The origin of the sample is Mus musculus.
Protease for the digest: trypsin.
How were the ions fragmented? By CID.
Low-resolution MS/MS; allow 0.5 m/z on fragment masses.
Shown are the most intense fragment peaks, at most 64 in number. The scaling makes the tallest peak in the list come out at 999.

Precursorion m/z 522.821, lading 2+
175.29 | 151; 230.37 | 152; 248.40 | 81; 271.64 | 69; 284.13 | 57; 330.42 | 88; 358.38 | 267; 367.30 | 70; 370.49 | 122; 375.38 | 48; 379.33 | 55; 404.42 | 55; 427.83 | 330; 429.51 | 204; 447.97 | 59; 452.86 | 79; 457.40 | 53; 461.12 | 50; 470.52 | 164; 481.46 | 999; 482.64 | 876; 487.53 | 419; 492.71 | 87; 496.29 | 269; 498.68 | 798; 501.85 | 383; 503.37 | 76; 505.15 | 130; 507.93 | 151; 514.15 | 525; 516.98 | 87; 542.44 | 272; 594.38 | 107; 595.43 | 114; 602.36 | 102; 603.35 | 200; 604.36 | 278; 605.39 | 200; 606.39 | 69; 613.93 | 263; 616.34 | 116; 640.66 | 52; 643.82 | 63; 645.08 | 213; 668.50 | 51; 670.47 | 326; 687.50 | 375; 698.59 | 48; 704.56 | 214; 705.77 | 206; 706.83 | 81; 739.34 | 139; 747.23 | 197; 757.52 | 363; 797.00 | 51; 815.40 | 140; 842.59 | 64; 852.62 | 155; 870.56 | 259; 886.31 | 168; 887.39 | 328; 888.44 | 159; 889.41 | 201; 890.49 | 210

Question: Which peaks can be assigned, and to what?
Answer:
y1 +R	175.29
y3 +SL	375.38
y4 +Q	503.37
y5 +L	616.34
y6 +A	687.50
b1 +[TMT6plex]-Q	358.38
b3 +AL	542.44
b4 +Q	670.47
b5 +S	757.52
b6 +L	870.56
b6-H2O	852.62
a6	842.59
precursor-H2O++	514.15

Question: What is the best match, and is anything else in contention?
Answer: [TMT6plex]-QALQSLR (prob. 0.99)

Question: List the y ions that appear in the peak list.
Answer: y1, y3, y4, y5 and y6.